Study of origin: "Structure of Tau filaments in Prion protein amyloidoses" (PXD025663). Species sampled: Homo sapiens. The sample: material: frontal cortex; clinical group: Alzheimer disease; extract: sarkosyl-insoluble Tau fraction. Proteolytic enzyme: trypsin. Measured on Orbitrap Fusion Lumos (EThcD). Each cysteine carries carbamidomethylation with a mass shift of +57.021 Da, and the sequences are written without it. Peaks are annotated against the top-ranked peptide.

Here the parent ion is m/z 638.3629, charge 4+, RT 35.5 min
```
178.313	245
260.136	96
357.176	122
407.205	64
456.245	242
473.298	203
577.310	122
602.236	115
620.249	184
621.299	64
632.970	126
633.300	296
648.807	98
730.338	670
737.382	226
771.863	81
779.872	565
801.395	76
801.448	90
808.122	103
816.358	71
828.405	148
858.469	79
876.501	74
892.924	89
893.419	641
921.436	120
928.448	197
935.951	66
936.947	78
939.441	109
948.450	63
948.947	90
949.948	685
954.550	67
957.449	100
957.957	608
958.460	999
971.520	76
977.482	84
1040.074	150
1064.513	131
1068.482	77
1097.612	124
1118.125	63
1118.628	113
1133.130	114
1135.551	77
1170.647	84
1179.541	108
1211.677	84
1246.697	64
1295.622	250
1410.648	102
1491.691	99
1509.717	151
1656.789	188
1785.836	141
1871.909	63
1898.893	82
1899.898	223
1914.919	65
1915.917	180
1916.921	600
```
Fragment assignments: 1040.074 [z22²⁺] | 1118.125 [z23²⁺] | 577.310 [b10²⁺] | 473.298 [c3] | 801.448 [c6] | 858.469 [c7] | 1170.647 [c10] | 1097.612 [c21²⁺] | 1133.130 [c22²⁺] | 1118.628 [z23²⁺ M+1]
Candidates:
#1 LWRDGRGALQNIIPASTGAAKAVGK (90%)
Modifications: none
Precursor mass error: +1.4 ppm
Share of listed intensity explained: 10%
Cleavages seen: 7 of 24
Protein match: Glyceraldehyde-3-phosphate dehydrogenase (GAPDH, P04406)
Position in protein: 195-219
Order not shown by the fragments: L1-W2, D4-R6, A8-Q10, N11-K21, V23-K25